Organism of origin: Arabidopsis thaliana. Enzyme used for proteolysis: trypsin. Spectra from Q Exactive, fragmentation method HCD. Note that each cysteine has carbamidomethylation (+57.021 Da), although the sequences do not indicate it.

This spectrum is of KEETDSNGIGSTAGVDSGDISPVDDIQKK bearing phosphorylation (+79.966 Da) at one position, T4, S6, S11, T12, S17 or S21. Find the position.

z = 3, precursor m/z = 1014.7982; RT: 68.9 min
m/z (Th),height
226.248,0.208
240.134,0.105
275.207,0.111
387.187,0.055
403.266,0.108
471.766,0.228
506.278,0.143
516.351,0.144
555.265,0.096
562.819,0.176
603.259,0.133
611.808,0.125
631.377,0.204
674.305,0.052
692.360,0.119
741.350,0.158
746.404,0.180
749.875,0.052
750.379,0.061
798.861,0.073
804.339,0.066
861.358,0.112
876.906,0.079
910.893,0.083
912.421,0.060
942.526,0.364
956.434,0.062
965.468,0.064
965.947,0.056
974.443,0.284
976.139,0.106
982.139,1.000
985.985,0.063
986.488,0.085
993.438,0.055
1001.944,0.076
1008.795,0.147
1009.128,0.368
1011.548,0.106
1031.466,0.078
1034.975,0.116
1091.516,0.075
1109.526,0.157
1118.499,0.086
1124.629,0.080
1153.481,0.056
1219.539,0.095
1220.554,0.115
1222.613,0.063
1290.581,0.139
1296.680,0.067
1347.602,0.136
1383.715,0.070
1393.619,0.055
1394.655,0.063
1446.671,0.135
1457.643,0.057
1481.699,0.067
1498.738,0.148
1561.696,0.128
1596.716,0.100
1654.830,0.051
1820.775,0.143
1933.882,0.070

The modification resides on S21; written in full, KEETDSNGIGSTAGVDSGDIS(ph)PVDDIQKK. y10²⁺ at 611.808, y9 at 1109.526 and b19 at 1820.775: consistent with S21, not with S17. The site that agrees with y13²⁺ at 741.350, y9 at 1109.526 and b19 at 1820.775 is S21 and not T12. S21, not S11, is consistent with y13²⁺ at 741.350, y9 at 1109.526 and b19 at 1820.775.

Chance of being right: 0.99
Explained peaks: 240.134 -> b2-H2O | 275.207 -> y2 | 387.187 -> b3 | 403.266 -> y3 | 471.766 -> y8²⁺ | 506.278 -> y9-H3PO4²⁺ | 516.351 -> y4 | 555.265 -> y9²⁺ | 562.819 -> y10-H3PO4²⁺ | 603.259 -> b5 | 611.808 -> y10²⁺ | 631.377 -> y5 | 674.305 -> b14²⁺ | 692.360 -> y13-H3PO4²⁺ | 741.350 -> y13²⁺ | 746.404 -> y6 | 749.875 -> y14-H3PO4²⁺ | 750.379 -> y14-H3PO4²⁺ M+1 | 798.861 -> y14²⁺ | 804.339 -> b7 | 861.358 -> b8 | 876.906 -> y16²⁺ | 910.893 -> b19²⁺ | 912.421 -> y17²⁺ | 942.526 -> y8 | 956.434 -> b9-H2O | 974.443 -> b9 | 982.139 -> p-H3PO4³⁺ | 985.985 -> y20-H3PO4²⁺ | 986.488 -> y20-H3PO4²⁺ M+1 | 1001.944 -> b21-H3PO4²⁺ | 1008.795 -> p-H2O³⁺ | 1009.128 -> p-NH3³⁺ | 1011.548 -> y9-H3PO4 | 1031.466 -> b10 | 1034.975 -> y20²⁺ | 1091.516 -> y21²⁺ | 1109.526 -> y9 | 1118.499 -> b11 | 1124.629 -> y10-H3PO4 | 1219.539 -> b12 | 1222.613 -> y10 | 1290.581 -> b13 | 1296.680 -> y12-H3PO4 | 1347.602 -> b14 | 1383.715 -> y13-H3PO4 | 1394.655 -> y12 | 1446.671 -> b15 | 1457.643 -> y28²⁺ | 1481.699 -> y13 | 1498.738 -> y14-H3PO4 | 1561.696 -> b16 | 1596.716 -> y14 | 1654.830 -> y16-H3PO4 | 1820.775 -> b19